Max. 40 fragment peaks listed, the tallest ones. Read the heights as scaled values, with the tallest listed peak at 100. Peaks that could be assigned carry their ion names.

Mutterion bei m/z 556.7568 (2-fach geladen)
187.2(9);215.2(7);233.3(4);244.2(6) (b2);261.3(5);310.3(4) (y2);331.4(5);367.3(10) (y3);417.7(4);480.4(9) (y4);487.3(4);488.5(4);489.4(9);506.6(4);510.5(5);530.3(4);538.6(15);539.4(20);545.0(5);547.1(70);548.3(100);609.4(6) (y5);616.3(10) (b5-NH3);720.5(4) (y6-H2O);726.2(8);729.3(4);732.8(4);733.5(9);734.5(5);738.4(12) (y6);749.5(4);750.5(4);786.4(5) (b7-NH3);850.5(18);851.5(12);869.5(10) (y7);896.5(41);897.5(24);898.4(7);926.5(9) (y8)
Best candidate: WGMEELGYK
Confidence: 0.99
Not ruled out: none
Modifications: none; Molecular formula: C51H73N11O15S; Monoisotopic mass: 1111.5008 Da; Precursor error: -1.6 ppm; Bond coverage: 7 of 8; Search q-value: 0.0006; Stretches of unproven order: Y8-K9

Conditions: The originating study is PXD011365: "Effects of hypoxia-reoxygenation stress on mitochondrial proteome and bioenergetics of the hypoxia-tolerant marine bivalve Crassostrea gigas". Organism(s): Magallana gigas. The sample: material: gill mitochondria; extract: phosphoprotein-enriched mitochondrial proteins. Peptides were generated by digestion with trypsin. Fragments were measured at unit resolution, so match them within 0.5 m/z.